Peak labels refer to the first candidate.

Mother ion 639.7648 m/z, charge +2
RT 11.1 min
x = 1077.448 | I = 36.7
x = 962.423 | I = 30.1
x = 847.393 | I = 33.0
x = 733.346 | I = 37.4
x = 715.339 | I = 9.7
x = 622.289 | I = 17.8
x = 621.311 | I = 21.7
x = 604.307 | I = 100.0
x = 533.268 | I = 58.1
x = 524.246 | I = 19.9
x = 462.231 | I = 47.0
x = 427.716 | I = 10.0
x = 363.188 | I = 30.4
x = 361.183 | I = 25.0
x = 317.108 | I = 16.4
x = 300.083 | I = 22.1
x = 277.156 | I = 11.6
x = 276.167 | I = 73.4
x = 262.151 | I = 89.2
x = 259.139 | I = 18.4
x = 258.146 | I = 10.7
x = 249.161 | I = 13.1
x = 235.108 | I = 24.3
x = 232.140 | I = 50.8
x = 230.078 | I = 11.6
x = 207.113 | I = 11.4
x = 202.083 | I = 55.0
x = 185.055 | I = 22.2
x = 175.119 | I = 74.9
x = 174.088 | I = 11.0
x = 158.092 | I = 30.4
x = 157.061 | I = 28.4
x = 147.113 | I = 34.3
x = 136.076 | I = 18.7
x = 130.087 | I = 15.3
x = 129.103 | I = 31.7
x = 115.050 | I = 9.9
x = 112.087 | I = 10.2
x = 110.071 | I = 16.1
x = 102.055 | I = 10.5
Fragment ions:
175.119,y_1
232.140,y_2
361.183,y_3
462.231,y_4
533.268,y_5
604.307,y_6
733.346,y_7
847.393,y_8
962.423,y_9
1077.448,y_10
202.083,b_2
317.108,b_3
158.092,y_1-NH3
715.339,y_7-H2O
185.055,b_2-NH3
300.083,b_3-NH3
174.088,a_2
230.078,int. ND
102.055,Imm-E
112.087,Imm-R-NH3
Candidates, best first: {"SNDDNEAATEGR": "99%"}
Elemental formula: C47H75N17O25 | Bonds covered: 10 of 11 | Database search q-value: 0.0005 | Source protein: AO13 ankyrin (unc-44, Q17343) | Position in protein: 1432-1443 | Organism: Caenorhabditis elegans | Observed mass: 1277.515 Da

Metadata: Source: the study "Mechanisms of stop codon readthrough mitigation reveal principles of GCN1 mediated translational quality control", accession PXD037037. The study's record names Caenorhabditis elegans and Homo sapiens. The protein sample was treated with trypsin for digestion. Measured on Q Exactive HF (HCD).